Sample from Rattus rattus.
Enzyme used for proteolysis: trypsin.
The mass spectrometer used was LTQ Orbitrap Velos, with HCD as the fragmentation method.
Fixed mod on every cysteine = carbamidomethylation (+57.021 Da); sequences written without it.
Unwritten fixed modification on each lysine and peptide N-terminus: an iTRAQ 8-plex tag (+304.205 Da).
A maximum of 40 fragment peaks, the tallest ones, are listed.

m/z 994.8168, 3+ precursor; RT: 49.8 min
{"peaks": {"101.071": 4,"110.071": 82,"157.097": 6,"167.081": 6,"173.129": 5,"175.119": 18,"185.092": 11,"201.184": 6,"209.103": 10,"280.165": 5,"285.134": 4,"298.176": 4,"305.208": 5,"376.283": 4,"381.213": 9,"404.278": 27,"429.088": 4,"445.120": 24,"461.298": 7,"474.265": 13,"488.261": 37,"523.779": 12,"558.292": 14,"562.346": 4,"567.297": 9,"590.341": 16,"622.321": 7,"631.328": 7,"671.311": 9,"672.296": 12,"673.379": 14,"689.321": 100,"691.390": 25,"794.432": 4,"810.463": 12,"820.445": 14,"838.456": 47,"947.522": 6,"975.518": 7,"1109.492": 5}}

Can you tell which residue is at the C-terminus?
R = arginine.

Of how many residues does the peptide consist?
Residue count: 25.

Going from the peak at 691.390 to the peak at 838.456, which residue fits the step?
The residue mass of phenylalanine (F) is 147.068, which matches the gap of 147.066.

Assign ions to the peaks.
175.119 -> y1+ | 689.321 -> y6+ | 1109.492 -> y10+ | 404.278 -> b1+ | 461.298 -> b2+ | 590.341 -> b3+ | 691.390 -> b4+ | 838.456 -> b5+ | 975.518 -> b6+ | 488.261 -> b6++ | 523.779 -> b7++ | 567.297 -> b8++ | 631.328 -> b9++ | 671.311 -> y6-H2O+ | 672.296 -> y6-NH3+ | 673.379 -> b4-H2O+ | 820.445 -> b5-H2O+ | 558.292 -> b8-H2O++ | 622.321 -> b9-H2O++ | 376.283 -> a1+ | 562.346 -> a3+ | 810.463 -> a5+ | 947.522 -> a6+ | 157.097 -> internal PS-CO | 167.081 -> internal PS-H2O | 185.092 -> internal PS | 209.103 -> internal HA | 280.165 -> internal PSL-H2O | 285.134 -> internal FH | 298.176 -> internal PSL | 101.071 -> Q immonium | 110.071 -> H immonium | 305.208 -> tag ion

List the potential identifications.
VGETFHASQPSLTVDGFTDPSNSER
Confidence in the match: high, 99%

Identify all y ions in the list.
y1, y6 and y10.